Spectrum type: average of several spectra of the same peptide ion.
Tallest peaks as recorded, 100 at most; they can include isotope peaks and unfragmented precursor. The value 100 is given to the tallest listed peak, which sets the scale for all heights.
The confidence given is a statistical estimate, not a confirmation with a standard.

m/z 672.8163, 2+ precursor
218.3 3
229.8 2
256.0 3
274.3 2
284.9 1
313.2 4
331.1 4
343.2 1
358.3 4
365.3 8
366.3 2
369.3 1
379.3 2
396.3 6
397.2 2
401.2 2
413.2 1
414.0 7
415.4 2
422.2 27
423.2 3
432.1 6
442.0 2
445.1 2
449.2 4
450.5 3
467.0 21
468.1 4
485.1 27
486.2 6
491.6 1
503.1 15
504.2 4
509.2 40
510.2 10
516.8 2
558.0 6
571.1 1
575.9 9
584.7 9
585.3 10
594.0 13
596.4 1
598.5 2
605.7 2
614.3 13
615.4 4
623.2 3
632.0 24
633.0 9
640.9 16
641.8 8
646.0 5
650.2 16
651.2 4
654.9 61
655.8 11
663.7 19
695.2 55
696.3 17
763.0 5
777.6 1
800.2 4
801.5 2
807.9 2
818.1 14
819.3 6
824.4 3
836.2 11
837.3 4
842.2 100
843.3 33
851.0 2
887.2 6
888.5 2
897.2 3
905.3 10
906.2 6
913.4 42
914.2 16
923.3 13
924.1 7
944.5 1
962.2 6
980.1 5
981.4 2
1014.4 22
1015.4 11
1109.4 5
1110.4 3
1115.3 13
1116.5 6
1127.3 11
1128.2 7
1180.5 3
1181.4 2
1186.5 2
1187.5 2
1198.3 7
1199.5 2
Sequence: SAATTAFWSGM(ox)AK (99%)
Modified residues: oxidation on M11 | Formula: C59H89N15O19S | Theoretical neutral mass: 1343.6180 Da | Intensity explained: 63% | Bond coverage: 10 of 12 | Stretches of unproven order: S1-A2, G10-M11
Ion assignments: 422.2 = y4+, 509.2 = y5+, 695.2 = y6+, 842.2 = y7+, 913.4 = y8+, 1014.4 = y9+, 1115.3 = y10+, 1186.5 = y11+, 594.0 = y11++, 331.1 = b4+, 432.1 = b5+, 503.1 = b6+, 650.2 = b7+, 836.2 = b8+, 923.3 = b9+, 1127.3 = b11+, 1198.3 = b12+, 824.4 = y7-H2O+, 584.7 = y11-H2O++, 414.0 = b5-H2O+, 485.1 = b6-H2O+, 905.3 = b9-H2O+, 962.2 = b10-H2O+, 1109.4 = b11-H2O+, 1180.5 = b12-H2O+, 663.7 = parent-H2O++, 423.2 = y4+ M+1, 486.2 = b6-H2O+ M+1, 504.2 = b6+ M+1, 510.2 = y5+ M+1, 651.2 = b7+ M+1, 696.3 = y6+ M+1, 837.3 = b8+ M+1, 843.3 = y7+ M+1, 906.2 = b9-H2O+ M+1, 1015.4 = y9+ M+1, 1110.4 = b11-H2O+ M+1, 1116.5 = y10+ M+1, 1128.2 = b11+ M+1, 1181.4 = b12-H2O+ M+1, 1199.5 = b12+ M+1

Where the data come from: Sample species: Escherichia coli. Fragmentation: CID. The fragment scans are low resolution (about ±0.5 m/z).